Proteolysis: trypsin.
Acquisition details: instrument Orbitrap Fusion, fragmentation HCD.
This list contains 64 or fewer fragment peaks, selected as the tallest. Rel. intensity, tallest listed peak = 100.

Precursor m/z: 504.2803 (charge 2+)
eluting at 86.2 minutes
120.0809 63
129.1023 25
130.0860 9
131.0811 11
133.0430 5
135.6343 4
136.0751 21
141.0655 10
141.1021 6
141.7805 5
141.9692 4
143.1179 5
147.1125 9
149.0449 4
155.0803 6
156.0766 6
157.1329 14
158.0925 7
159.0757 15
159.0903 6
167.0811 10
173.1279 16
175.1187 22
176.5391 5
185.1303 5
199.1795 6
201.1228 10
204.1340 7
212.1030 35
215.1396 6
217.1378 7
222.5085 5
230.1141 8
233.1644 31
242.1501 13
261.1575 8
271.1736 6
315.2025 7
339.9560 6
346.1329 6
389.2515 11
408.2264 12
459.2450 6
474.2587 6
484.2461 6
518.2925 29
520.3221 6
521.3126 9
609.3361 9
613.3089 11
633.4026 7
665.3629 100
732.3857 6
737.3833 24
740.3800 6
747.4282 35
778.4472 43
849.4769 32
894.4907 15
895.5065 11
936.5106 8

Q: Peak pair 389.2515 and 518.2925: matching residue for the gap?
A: A residue mass of 129.0426, that of glutamate (E), matches the observed gap of 129.0410.

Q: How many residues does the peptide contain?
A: 9 residues long.

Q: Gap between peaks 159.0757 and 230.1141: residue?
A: A residue mass of 71.0371, that of alanine (A), matches the observed gap of 71.0384.

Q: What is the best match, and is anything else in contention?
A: ASALFETIR
Posterior probability: 0.99

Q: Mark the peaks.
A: immonium F 120.0809, a(2) 131.0811, b(2)-H2O 141.0655, y(1)-NH3 158.0925, b(2) 159.0757, y(1) 175.1187, b(3)-H2O 212.1030, internal TI 215.1396, b(3) 230.1141, internal LF-CO 233.1644, internal LF 261.1575, y(2)-NH3 271.1736, y(3) 389.2515, y(4) 518.2925, y(5) 665.3629, y(6) 778.4472, y(7) 849.4769, y(8) 936.5106

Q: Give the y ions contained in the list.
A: y1, y3, y4, y5, y6, y7 and y8.

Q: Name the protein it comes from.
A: Tetratricopeptide repeat protein 28 (TTC28, Q96AY4), residues 1143 to 1151.